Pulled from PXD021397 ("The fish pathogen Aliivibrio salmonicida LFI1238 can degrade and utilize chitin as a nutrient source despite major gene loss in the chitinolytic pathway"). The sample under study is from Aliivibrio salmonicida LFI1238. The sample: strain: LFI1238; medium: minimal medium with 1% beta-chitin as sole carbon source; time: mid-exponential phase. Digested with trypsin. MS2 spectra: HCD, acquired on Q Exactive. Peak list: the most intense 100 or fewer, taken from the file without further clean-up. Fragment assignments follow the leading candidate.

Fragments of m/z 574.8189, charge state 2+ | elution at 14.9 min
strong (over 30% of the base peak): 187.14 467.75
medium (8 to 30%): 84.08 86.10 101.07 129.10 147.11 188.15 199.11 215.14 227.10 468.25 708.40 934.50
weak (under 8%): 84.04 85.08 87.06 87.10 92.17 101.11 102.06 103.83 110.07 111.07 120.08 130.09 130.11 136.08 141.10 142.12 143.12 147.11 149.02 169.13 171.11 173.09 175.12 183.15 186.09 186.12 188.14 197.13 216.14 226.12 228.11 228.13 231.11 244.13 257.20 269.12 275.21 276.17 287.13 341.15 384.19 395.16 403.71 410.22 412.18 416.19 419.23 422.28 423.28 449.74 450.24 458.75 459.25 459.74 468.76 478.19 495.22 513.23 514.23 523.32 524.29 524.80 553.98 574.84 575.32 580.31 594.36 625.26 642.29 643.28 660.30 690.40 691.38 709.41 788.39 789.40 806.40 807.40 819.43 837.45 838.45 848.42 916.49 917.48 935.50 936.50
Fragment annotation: 147.11 -> y1 +K; 275.21 -> y2 +K; 422.28 -> y3 +F; 523.32 -> y4 +T; 594.36 -> y5 +A; 708.40 -> y6 +N; 837.45 -> y7 +E; 419.23 -> y7++; 934.50 -> y8 +P; 467.75 -> y8++; 524.29 -> y9++ +L; 215.14 -> b2 +TL; 129.10 -> y1-H2O; 130.09 -> y1-NH3; 257.20 -> y2-H2O; 690.40 -> y6-H2O; 691.38 -> y6-NH3; 819.43 -> y7-H2O; 410.22 -> y7-H2O++; 916.49 -> y8-H2O; 917.48 -> y8-NH3; 458.75 -> y8-H2O++; 197.13 -> b2-H2O; 187.14 -> a2; 173.09 -> AT internal; 186.09 -> NA internal; 199.11 -> PE-CO internal; 227.10 -> PE internal; 269.12 -> NAT-H2O internal; 276.17 -> FK internal; 287.13 -> NAT internal; 341.15 -> PEN internal; 412.18 -> PENA internal; 513.23 -> PENAT internal; 660.30 -> PENATF internal; 84.04 -> imm(E-H2O); 84.08 -> imm(K-NH3); 86.10 -> imm(L/I); 87.06 -> imm(N); 101.11 -> imm(K); 102.06 -> imm(E); 120.08 -> imm(F); 85.08 -> imm(K-NH3) iso1; 87.10 -> imm(L/I) iso1; 130.11 -> y1-H2O iso1; 188.15 -> a2 iso1; 216.14 -> b2 iso1; 228.11 -> PE internal iso1; 423.28 -> y3 iso1; 459.25 -> y8-H2O++ iso1; 468.25 -> y8++ iso1; 468.76 -> y8++ iso2; 514.23 -> PENAT internal iso1; 524.80 -> y9++ iso1; 709.41 -> y6 iso1; 838.45 -> y7 iso1; 935.50 -> y8 iso1; 936.50 -> y8 iso2
Top candidate: TLPENATFKK - 99%
Calculated monoisotopic mass: 1147.6237 Da
Mass error: -0.4 ppm
Intensity explained: 88%
Backbone bonds with an ion: 9 of 9
Source protein: Thiol:disulfide interchange protein (dsbA, B6ENZ4)
Species: Aliivibrio salmonicida
Order not shown by the fragments: none